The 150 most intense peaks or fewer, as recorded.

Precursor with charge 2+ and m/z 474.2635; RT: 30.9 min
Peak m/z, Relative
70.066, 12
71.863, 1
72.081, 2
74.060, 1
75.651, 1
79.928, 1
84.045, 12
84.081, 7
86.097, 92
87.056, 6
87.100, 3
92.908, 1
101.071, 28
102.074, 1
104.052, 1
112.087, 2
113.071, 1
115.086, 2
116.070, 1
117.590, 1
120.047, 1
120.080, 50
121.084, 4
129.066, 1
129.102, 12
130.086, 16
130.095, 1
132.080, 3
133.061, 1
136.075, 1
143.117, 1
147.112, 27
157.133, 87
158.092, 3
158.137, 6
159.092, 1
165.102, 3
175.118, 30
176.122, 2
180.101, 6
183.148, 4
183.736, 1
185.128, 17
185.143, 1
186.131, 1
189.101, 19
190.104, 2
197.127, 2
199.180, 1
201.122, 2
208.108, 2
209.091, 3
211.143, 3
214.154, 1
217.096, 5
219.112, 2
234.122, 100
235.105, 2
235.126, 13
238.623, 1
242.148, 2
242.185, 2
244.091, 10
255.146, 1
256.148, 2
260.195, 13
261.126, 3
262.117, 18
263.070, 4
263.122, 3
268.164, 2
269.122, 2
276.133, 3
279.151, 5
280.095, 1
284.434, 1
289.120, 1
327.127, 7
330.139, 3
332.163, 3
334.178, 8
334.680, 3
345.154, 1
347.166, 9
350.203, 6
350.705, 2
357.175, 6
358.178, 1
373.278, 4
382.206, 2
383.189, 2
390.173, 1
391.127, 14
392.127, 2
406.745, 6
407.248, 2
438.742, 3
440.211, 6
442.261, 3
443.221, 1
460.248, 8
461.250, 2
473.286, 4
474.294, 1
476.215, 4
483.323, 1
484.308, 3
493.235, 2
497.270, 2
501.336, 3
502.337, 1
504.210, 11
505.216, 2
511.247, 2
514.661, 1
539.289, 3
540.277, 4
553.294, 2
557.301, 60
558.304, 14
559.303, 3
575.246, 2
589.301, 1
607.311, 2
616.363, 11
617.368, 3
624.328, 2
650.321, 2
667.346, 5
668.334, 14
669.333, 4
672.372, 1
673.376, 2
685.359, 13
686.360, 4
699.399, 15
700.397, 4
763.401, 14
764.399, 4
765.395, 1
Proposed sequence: ALM[Oxidation]DQIIK
Match confidence: confident, 99%
Mods: oxidation on M3 | Theoretical neutral mass: 946.5158 Da | Error: -3.5 ppm | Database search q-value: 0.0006 | Protein's organism: Nitrospira moscoviensis | Precursor neutral mass: 946.512 Da | Residues whose order the peaks leave open: none
What each peak is:
147.112 → y(1)+
260.195 → y(2)+
373.278 → y(3)+
501.336 → y(4)+
616.363 → y(5)+
763.401 → y(6)+
382.206 → y(6)++
438.742 → y(7)++
185.128 → b(2)+
332.163 → b(3)+
575.246 → b(5)+
129.102 → y(1)-H2O+
130.086 → y(1)-NH3+
242.185 → y(2)-H2O+
483.323 → y(4)-H2O+
484.308 → y(4)-NH3+
699.399 → y(6)-CH4SO+
350.203 → y(6)-CH4SO++
406.745 → y(7)-CH4SO++
268.164 → b(3)-CH4SO+
383.189 → b(4)-CH4SO+
511.247 → b(5)-CH4SO+
624.328 → b(6)-CH4SO+
157.133 → a(2)+
442.261 → parent-CH4SO++
357.175 → internal-DQI
391.127 → internal-M[Oxidation]DQ
504.210 → internal-LM[Oxidation]DQ
84.045 → imm(Q-NH3)
84.081 → imm(K-NH3)
86.097 → imm(L/I)
101.071 → imm(Q)
104.052 → imm(M)
87.100 → imm(L/I) M+1
102.074 → imm(Q) M+1
158.137 → a(2)+ M+1
186.131 → b(2)+ M+1
350.705 → y(6)-CH4SO++ M+1
358.178 → internal-DQI M+1
392.127 → internal-M[Oxidation]DQ M+1
407.248 → y(7)-CH4SO++ M+1
502.337 → y(4)+ M+1
505.216 → internal-LM[Oxidation]DQ M+1
617.368 → y(5)+ M+1
700.397 → y(6)-CH4SO+ M+1
764.399 → y(6)+ M+1

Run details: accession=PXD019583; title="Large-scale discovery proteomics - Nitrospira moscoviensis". The sample was taken from Nitrospira moscoviensis. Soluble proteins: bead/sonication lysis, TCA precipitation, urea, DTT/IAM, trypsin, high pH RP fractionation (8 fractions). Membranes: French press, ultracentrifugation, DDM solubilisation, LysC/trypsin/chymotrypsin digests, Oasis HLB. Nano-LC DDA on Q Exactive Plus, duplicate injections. Sample conditions: run type: fraction series; strain: M-1; genome: NZ_CP011801.1; material: cells; medium: NOB mineral salts medium with nitrite; setting: membrane bioreactor, steady state; extract: soluble protein fraction, high pH reversed-phase fractionated; fraction: high pH fraction 3. Cleavage enzyme: trypsin.